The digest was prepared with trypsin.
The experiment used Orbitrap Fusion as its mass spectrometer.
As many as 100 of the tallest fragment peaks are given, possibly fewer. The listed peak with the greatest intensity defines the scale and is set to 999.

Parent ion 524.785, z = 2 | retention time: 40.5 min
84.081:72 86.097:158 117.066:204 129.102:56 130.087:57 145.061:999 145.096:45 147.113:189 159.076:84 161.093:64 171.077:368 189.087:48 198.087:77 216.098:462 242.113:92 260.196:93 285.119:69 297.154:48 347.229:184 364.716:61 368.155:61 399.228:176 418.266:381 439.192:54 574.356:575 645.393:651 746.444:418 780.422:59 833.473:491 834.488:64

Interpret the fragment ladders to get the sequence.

The neutral mass of the precursor (m/z 524.785, 2+) is 1047.555 Da.

Series: y; read from: C-terminus; start: water plus a proton (19.018):
y1 147.113: +128.095 = K
y2 260.196: +113.083 = L/I
y3 347.229: +87.033 = S
y4 418.266: +71.037 = A
y(n) 574.356: +156.090 = a gap, perhaps R, or G + V
y(n) 645.393: +71.037 = A
y(n) 746.444: +101.051 = T
y(n) 833.473: +87.029 = S
Interval from the last y ion to the full peptide (MH+): 215.09 = a gap, perhaps N + T, or Q + S

The b series is read from the N-terminus and starts from a proton (1.007):
b2 145.061: +144.054 = a gap, perhaps G + S
b3 216.098: +71.037 = A

Reading, N- to C-terminus: <144.054>ASTA<156.090>ASLK (unresolved stretches are given as masses). Mass does not tell L from I, so L stands for either.

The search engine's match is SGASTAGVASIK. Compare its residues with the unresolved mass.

Gap 144.054 -> SG (144.053)
Gap 156.090 -> GV (156.090)
Whole peptide: calculated 1047.556 Da, measured 1047.555.

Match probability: 0.99
Ion assignments:
- imm(K-17), 84.081
- imm(L/I), 86.097
- a2, 117.066
- y1-18, 129.102
- y1-17, 130.087
- b2, 145.061
- y1, 147.113
- internal-AS, 159.076
- internal-ST-28, 161.093
- internal-ST-18, 171.077
- internal-ST, 189.087
- b3-18, 198.087
- b3, 216.098
- y2, 260.196
- b4-18, 285.119
- y3, 347.229
- y8-18(2+), 364.716
- y4, 418.266
- y6, 574.356
- y7, 645.393
- y8, 746.444
- y9, 833.473